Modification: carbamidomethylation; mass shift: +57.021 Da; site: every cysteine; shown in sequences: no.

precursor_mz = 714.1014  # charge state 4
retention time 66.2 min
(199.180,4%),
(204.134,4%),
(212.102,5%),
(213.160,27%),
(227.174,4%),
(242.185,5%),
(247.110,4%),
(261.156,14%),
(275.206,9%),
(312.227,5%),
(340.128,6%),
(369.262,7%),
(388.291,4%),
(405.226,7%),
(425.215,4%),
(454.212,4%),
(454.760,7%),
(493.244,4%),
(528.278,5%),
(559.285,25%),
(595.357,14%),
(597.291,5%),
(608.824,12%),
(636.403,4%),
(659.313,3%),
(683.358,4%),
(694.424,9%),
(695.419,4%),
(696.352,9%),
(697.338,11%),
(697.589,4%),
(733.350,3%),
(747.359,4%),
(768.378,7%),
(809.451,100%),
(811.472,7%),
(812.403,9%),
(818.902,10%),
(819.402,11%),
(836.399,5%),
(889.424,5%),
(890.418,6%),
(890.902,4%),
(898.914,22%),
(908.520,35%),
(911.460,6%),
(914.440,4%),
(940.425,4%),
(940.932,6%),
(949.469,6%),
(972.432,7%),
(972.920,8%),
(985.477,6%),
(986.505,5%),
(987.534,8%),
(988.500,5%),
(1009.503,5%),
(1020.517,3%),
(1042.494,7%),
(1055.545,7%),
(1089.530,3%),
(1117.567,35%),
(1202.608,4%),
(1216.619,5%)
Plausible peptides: not identified
Measured neutral mass: 2852.376 Da

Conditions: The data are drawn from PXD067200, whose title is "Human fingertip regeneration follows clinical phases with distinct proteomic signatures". The sample comes from Homo sapiens. Recorded for this sample: material: wound fluid; clinical group: fingertip amputation wound; treatment: silicone finger cap. The digestion used trypsin. The peptides were measured on Q Exactive HF.